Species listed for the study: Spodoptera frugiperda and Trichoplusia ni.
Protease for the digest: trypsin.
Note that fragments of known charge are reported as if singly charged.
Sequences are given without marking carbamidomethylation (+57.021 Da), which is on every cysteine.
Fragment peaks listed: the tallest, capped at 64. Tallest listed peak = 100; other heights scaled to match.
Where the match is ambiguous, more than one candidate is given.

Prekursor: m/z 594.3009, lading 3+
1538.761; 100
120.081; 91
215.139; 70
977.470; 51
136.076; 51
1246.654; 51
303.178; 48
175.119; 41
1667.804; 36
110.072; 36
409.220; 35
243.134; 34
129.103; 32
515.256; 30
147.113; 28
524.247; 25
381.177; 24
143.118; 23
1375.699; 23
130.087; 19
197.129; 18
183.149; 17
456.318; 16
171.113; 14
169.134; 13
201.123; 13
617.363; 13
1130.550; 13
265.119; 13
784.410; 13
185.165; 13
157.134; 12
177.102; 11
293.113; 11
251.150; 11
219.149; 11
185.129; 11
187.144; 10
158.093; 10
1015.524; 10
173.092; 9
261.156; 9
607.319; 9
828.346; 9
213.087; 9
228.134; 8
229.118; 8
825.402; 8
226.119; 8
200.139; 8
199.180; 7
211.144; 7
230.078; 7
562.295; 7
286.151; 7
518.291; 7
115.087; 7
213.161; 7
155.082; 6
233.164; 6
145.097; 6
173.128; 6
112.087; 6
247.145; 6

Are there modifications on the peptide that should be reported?
The answer is no.

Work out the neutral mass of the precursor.
Take the m/z, subtract 1.00728, multiply what remains by 3, and you get 1779.881 Da.

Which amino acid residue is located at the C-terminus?
R = arginine.

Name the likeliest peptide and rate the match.
LEYELRPGALDDFSR
Estimated confidence: 0.99
Also possible: none close

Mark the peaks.
175.119 → y1
409.220 → y3
524.247 → y4
977.470 → y9
1246.654 → y11
1375.699 → y12
1538.761 → y13
1667.804 → y14
243.134 → b2
158.093 → y1-NH3
825.402 → y14-H2O 2+
215.139 → a2
155.082 → int(PG)
157.134 → int(AL-CO)
185.129 → int(AL)
201.123 → int(LD-CO)
226.119 → int(PGA)
229.118 → int(LD)
265.119 → int(EY-CO)
293.113 → int(EY)
562.295 → int(YELR)
112.087 → immonium R-NH3
120.081 → immonium F
136.076 → immonium Y

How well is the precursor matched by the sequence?
The theoretical m/z is 594.3003, which gives an error of +1.0 ppm.

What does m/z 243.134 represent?
m/z 243.134 is assigned as b2, that is, the first 2 residues (LE), charge 1+.

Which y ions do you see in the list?
y1, y3, y4, y9, y11, y12, y13 and y14.